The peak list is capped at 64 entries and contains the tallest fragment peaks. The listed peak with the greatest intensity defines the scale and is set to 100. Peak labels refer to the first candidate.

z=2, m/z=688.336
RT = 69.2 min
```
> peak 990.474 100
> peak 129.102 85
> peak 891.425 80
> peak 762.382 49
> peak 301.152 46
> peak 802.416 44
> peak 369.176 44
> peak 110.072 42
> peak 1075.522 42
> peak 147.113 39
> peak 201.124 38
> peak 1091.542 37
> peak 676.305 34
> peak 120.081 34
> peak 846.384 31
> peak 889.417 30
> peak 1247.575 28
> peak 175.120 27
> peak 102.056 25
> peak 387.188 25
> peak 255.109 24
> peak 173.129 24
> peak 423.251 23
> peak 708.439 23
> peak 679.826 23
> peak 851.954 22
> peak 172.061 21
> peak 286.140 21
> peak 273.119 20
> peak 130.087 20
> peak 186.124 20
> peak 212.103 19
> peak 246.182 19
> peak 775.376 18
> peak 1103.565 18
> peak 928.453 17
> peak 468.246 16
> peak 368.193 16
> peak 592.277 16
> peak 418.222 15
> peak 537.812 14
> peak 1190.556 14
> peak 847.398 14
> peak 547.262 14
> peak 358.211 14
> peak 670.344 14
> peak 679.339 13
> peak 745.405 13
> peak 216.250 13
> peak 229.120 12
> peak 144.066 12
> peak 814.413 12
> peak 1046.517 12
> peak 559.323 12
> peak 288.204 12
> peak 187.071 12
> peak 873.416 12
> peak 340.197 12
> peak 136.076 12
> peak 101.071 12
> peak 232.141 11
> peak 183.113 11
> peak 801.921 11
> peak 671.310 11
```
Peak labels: 175.120 is y1 +R | 814.413 is y6 | 928.453 is y7 +N | 1075.522 is y8 +F | 1190.556 is y9 +N(deam) | 1247.575 is y10 +G | 186.124 is b2 +KG | 301.152 is b3 +N(deam) | 273.119 is b5-17(2+) | 592.277 is b10-18(2+) | 679.339 is parent-18(2+) | 679.826 is parent-17(2+) | 102.056 is imm(E) | 120.081 is imm(F) | 136.076 is imm(Y)
Candidates, best first:
1) KGN(deam)FNYVEFTR, probability 99%
Modifications: deamidation on N3; Calculated mass: 1374.6568 Da; Intensity explained: 22%; Backbone bonds with an ion: 6 of 10; From protein: Myosin regulatory light polypeptide 9 (Myl9, Q9CQ19); Residues: 151-161; Protein's organism: Mus musculus; Observed mass: 1374.657 Da; Order not fixed by the main ion series: Y6-T10

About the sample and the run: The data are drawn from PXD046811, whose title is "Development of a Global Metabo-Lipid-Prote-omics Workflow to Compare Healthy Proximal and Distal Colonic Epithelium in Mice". Organism of origin: Mus musculus. The sample: genotype: wild type; health: healthy. The proteins were cleaved with trypsin. The measurements used Q Exactive HF-X as the mass spectrometer and HCD for fragmentation.